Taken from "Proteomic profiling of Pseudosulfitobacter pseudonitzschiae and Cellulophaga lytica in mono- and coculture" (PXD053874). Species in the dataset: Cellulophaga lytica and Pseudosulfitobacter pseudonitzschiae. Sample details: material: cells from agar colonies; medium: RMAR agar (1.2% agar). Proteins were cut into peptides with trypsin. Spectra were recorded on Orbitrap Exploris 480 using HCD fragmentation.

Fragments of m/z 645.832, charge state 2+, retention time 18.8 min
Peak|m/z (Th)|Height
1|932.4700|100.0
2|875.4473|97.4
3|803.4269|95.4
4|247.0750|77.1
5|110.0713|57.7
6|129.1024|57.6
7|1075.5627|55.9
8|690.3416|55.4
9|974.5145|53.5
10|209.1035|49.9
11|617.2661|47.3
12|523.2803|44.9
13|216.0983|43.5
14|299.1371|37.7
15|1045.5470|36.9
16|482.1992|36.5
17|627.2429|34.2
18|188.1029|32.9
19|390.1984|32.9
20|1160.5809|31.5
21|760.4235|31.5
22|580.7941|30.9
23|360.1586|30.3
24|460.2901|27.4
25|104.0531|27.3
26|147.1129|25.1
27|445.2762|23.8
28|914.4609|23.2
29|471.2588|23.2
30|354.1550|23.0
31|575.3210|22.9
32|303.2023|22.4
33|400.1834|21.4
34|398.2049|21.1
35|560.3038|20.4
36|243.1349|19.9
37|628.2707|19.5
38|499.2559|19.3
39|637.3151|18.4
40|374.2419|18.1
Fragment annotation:
147.11: y1 +K
390.20: y3 +NE
560.30: y5 +AV
760.42: y7 +IS
875.45: y8 +D
974.51: y9 +V
1075.56: y10 +T
216.10: b2 +NT
129.10: y1-H2O
471.26: y4-H2O
299.14: b3-H2O
398.20: b4-H2O
188.10: a2
637.32: precursor-NH3^2+
What it could be:
1) NTTVDISAVNEK, probability 0.99
Elemental formula: C53H91N15O22
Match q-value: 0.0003
Protein match: ATPase associated with various cellular activities AAA_3 (Celly_1139, F0RFL9)
Protein positions: 4-15
Protein's organism: Cellulophaga lytica
Cleavage: one end was not made by the enzyme